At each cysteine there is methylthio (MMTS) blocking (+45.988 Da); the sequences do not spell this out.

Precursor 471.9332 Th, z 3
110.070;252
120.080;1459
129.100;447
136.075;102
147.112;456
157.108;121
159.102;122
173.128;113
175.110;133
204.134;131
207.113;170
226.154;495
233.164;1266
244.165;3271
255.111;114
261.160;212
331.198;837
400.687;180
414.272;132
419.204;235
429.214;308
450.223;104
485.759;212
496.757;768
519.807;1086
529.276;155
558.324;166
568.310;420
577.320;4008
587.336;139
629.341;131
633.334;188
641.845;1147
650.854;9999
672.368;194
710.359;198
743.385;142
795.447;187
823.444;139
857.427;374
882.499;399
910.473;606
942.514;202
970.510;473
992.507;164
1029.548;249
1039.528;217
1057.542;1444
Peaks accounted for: 147.112 = y1 +K; 244.165 = y2 +P; 331.198 = y3 +S; 558.324 = y5 +NL; 672.368 = y6 +N; 882.499 = y8 +PI; 519.807 = y9^2 +R; 577.320 = y10^2 +D; 650.854 = y11^2 +F; 261.160 = b2 +IF; 629.341 = b5 +DRP; 970.510 = b8 +INN; 485.759 = b8^2; 226.154 = y2-H2O; 568.310 = y10-H2O^2; 641.845 = y11-H2O^2; 233.164 = a2; 942.514 = a8; 419.204 = internal FDR; 120.080 = imm F
Proposed peptide: IFDRPINNLSPK
Estimated probability: 0.99
Theoretical neutral mass: 1412.7776 Da
Error: +0.1 ppm
Intensity explained: 78%
Protein match: Uncharacterized protein (HPBE_LOCUS2083, A0A183F7E1)
Protein's organism: Heligmosomoides polygyrus
Observed mass: 1412.778 Da
Stretches of unproven order: none

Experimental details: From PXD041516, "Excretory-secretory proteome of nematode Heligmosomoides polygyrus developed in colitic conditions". Sample source (organism): Heligmosomoides polygyrus bakeri. L4 larvae collected 6 days post infection, cultured in vitro by sex; excretory-secretory proteins trypsin digested; LC-MS/MS on LTQ Orbitrap Elite (HCD); Mascot search against NCBInr Nematoda. The peptides result from digestion with trypsin. Which instrument? LTQ Orbitrap Elite.